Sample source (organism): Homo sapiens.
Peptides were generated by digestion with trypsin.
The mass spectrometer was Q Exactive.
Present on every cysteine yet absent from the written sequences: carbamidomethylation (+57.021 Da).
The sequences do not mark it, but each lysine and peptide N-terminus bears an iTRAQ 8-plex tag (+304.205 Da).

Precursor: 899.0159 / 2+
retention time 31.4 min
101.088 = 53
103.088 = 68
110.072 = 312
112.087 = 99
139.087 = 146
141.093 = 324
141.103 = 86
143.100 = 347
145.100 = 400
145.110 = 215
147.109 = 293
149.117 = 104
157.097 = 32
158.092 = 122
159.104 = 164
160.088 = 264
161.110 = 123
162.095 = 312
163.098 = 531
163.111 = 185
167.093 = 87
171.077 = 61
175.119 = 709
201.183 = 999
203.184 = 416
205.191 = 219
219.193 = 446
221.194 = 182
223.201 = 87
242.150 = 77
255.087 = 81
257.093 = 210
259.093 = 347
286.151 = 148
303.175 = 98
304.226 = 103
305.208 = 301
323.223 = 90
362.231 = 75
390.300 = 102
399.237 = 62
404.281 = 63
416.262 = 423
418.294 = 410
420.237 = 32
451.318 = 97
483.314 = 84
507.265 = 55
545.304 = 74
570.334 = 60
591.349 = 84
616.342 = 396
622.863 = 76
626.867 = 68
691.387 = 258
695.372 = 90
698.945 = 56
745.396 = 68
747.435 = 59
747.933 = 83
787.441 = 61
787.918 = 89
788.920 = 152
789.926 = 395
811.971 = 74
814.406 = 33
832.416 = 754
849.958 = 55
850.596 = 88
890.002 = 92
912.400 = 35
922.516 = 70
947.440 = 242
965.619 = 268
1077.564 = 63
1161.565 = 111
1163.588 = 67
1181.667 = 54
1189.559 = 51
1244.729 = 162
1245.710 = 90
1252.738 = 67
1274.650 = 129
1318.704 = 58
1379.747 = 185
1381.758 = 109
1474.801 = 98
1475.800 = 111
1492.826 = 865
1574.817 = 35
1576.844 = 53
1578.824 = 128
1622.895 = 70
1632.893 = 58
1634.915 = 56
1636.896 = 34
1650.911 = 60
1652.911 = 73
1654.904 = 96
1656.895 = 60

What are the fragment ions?
| m/z | ion |
|---|---|
| 175.119 | y1 +R |
| 303.175 | y2 +Q |
| 416.262 | y3 +L |
| 545.304 | y4 +E |
| 616.342 | y5 +A |
| 745.396 | y6 +E |
| 832.416 | y7 +S |
| 947.440 | y8 +D |
| 1379.747 | y9 +K |
| 418.294 | b1 +L |
| 850.596 | b2 +K |
| 965.619 | b3 +D |
| 591.349 | b5^2 +SE |
| 1252.738 | b6 +A |
| 626.867 | b6^2 |
| 1381.758 | b7 +E |
| 691.387 | b7^2 |
| 747.933 | b8^2 +L |
| 1622.895 | b9 +Q |
| 811.971 | b9^2 |
| 158.092 | y1-NH3 |
| 286.151 | y2-NH3 |
| 399.237 | y3-NH3 |
| 814.406 | y7-H2O |
| 390.300 | a1 |
| 890.002 | precursor-H2O^2 |
| 112.087 | imm. R-NH3 |

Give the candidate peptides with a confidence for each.
LKDSEAELQR 99%

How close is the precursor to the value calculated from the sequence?
Calculated m/z: 899.0199; error: -4.5 ppm.

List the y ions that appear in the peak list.
y1, y2, y3, y4, y5, y6, y7, y8 and y9.